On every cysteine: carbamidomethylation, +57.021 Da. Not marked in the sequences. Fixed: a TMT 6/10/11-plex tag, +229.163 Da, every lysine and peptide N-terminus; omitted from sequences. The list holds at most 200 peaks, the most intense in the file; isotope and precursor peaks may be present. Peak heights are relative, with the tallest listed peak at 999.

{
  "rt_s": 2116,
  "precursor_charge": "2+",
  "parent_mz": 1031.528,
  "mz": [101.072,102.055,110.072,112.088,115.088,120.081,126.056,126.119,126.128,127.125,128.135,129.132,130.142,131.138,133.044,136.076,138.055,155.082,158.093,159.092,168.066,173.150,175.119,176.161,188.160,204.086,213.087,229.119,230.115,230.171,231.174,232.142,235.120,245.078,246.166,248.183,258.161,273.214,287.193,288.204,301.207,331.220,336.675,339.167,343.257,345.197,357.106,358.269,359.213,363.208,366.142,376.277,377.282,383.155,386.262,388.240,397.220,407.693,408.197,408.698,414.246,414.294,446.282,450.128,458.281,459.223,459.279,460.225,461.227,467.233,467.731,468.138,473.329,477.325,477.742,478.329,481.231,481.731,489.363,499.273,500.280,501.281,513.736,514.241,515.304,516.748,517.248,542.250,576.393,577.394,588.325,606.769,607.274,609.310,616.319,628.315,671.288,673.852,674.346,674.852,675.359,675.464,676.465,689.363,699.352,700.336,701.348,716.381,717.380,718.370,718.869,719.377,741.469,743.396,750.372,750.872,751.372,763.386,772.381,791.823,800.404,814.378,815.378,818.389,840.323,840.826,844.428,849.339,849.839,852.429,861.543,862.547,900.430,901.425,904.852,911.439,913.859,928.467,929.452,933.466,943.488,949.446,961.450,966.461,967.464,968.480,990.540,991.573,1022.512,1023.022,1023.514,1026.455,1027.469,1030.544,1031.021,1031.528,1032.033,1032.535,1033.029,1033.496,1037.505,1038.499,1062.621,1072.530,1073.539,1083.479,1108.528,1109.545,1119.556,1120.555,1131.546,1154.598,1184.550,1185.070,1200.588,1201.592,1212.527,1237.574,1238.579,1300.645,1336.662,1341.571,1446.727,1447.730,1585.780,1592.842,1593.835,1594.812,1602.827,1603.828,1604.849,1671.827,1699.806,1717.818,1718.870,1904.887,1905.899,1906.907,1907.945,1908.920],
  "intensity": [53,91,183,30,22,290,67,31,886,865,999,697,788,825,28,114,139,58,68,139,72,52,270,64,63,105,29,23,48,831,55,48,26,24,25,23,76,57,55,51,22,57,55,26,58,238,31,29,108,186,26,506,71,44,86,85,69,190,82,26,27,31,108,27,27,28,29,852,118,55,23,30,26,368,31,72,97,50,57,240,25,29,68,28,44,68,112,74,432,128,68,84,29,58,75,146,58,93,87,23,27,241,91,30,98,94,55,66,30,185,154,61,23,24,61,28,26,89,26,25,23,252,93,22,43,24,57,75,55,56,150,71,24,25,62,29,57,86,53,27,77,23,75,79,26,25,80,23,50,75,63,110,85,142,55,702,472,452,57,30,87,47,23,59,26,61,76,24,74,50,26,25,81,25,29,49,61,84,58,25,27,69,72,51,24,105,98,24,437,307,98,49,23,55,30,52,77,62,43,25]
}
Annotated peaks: y1 +R 175.119, y4 +PAA 414.246, y5 +S 501.281, y8 +TQN 844.428, y9 +V 943.488, y10 +E 1072.530, y11 +Q 1200.588, y13 +FV 1446.727, y15 +GV 1602.827, b1 +D 345.197, b2 +D 460.225, b3 +G 517.248, b4 +V 616.319, b5 +F 763.386, b8 +VQE 1119.556, y1-NH3 158.093, y4-NH3 397.220, y15-NH3 1585.780, b9-NH3 1201.592, parent-H2O++ 1022.512, parent-NH3++ 1023.022, parent++ 1031.528, immonium Q 101.072, immonium E 102.055, immonium R-NH3 112.088, immonium F 120.081, intact tag 230.171, reporter ion 126.119, reporter ion 126.128, reporter ion 127.125, reporter ion 128.135, reporter ion 129.132, reporter ion 130.142, reporter ion 131.138, intact tag 13C 231.174, b2 13C 461.227, parent-NH3++ 13C 1023.514, parent++ 13C 1032.033, parent++ 13C2 1032.535, parent++ 13C3 1033.029, y10 13C 1073.539, b8 13C 1120.555, y13 13C 1447.730, y15 13C 1603.828
Proposed peptide: DDGVFVQEVTQNSPAAR
Match probability: 99%
Competing matches: none in contention
Mods: only the fixed ones
Theoretical neutral mass: 2061.0330 Da
Matched intensity: 51%
Bond coverage: 12 of 16
Species: Homo sapiens
Observed mass: 2061.041 Da
Residues whose order the peaks leave open: T10-N12, P14-A16

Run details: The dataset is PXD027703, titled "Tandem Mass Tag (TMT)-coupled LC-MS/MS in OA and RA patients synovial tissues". Species of origin: Homo sapiens. Experimental condition: run type: fraction series; material: synovial tissue; mixed groups: rheumatoid arthritis pools and osteoarthritis pools; extract: high pH reversed-phase peptide fraction. Proteolytic enzyme: trypsin. Fragmentation was carried out by HCD, with Q Exactive as the instrument.